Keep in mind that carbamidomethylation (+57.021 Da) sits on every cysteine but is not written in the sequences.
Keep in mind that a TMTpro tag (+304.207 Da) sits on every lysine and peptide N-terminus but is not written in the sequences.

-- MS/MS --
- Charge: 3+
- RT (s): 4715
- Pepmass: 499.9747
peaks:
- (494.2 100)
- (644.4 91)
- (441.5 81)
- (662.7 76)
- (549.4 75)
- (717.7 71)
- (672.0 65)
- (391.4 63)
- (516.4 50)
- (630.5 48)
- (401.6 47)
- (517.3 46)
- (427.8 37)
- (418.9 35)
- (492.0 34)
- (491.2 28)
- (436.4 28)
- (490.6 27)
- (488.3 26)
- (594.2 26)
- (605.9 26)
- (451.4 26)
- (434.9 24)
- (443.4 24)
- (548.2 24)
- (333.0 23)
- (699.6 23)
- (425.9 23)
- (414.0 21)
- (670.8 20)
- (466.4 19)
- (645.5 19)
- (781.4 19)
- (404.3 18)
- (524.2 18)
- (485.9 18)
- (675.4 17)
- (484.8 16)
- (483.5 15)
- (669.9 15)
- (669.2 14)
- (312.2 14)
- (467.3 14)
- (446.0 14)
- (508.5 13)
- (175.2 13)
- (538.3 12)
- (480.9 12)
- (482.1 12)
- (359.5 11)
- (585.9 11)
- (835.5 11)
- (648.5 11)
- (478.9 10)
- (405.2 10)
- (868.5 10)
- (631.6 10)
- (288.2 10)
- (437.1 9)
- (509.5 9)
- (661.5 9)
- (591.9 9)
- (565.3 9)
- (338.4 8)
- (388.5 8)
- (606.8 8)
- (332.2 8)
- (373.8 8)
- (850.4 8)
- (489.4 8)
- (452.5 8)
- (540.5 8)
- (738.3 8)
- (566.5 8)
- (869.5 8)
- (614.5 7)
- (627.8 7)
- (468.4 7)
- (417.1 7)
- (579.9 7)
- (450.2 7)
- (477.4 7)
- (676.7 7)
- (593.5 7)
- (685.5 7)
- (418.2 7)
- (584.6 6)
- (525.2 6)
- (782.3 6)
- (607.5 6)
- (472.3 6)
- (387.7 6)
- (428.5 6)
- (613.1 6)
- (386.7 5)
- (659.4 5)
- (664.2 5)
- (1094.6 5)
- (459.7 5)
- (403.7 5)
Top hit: VLLSHQDLLR, probability 0.99
Chemical formula: C61[13C]7H117N17[15N]2O18
Monoisotopic mass: 1496.9000 Da
Explained intensity: 49%
Order not shown by the fragments: none
Assigned peaks:
175.2  y1
288.2  y2
391.4  y6²⁺
401.6  y3
404.3  b1
418.9  b5-H2O²⁺
427.8  b5²⁺
434.9  y7²⁺
491.2  y8²⁺
492.0  b6²⁺
494.2  precursor-H2O³⁺
516.4  y4
548.2  y9²⁺
549.4  b7²⁺
605.9  b8²⁺
630.5  b3
631.6  b3 13C
644.4  y5
645.5  y5 13C
662.7  b9²⁺
699.6  b4-H2O
717.7  b4
781.4  y6
782.3  y6 13C
868.5  y7
1094.6  y9

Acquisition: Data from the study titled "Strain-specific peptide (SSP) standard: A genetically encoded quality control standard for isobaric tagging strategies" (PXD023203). Species: Mus musculus. The proteins were cleaved with trypsin. The measurements used Orbitrap Eclipse as the mass spectrometer and CID for fragmentation. Fragment m/z values are accurate only to about 0.5.